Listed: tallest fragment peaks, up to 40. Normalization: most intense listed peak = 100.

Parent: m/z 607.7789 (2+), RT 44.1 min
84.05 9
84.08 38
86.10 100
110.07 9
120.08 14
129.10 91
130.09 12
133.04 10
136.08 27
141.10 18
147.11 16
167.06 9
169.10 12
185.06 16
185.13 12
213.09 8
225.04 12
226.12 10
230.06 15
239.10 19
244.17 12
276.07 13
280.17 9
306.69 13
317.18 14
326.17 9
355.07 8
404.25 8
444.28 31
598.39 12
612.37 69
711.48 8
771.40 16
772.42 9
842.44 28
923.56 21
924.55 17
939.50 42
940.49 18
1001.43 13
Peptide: C(+57.02)DPAGYFTGVK - almost certain
PTMs: carbamidomethylation on C1 | Molecular formula: C54H79N13O17S | Theoretical neutral mass: 1213.5438 Da | Error: -0.4 ppm | Intensity explained: 39% | Bond coverage: 5 of 10 | Residues the ladder does not order: C1-D2, G5-F7, T8-V10
Assigned peaks:
- y1, 147.11
- y4, 404.25
- y7, 771.40
- y8, 842.44
- y9, 939.50
- b2, 276.07
- y1-18, 129.10
- y1-17, 130.09
- a1, 133.04
- int. PAG, 226.12
- imm(K-17), 84.08
- imm(F), 120.08
- imm(Y), 136.08

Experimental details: The sample analysed here came from Candida albicans. Sample details: strain: T0; genotype: wild type; material: cells; medium: YPD; time: exponential phase (OD 1.0-1.5). Enzyme: trypsin. Instrument of acquisition: Q Exactive.